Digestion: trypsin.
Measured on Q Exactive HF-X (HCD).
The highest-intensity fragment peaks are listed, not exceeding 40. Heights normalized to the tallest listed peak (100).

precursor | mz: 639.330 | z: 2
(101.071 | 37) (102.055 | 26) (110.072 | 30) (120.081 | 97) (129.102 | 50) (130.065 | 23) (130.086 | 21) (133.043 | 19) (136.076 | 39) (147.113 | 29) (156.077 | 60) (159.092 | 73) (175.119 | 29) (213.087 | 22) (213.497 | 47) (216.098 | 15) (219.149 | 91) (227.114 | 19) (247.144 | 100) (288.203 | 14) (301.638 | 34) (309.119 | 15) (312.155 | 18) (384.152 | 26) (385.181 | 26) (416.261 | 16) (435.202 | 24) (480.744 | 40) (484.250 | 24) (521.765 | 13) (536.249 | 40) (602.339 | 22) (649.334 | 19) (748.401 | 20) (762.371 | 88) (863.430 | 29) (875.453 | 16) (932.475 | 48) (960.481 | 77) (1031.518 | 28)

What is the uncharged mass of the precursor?
The calculation (m/z − 1.00728) × 2 returns 1276.645 Da.

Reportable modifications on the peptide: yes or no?
Yes. Modification list: carbamidomethylation on C9.

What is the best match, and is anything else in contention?
VFAPDVLTC[Carbamidomethyl]QK
Match confidence: almost certain, 99%

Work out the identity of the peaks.
* 247.144 = b2
* 120.081 = imm(F)
* 219.149 = a2
* 960.481 = y8
* 129.102 = y1-H2O
* 480.744 = y8++
* 536.249 = y4
* 101.071 = imm(Q)
* 863.430 = y7
* 147.113 = y1
* 1031.518 = y9
* 435.202 = y3
* 213.087 = PD internal
* 130.086 = y1-NH3
* 748.401 = y6
* 649.334 = y5
* 133.043 = imm(C(cam))
* 312.155 = PDV internal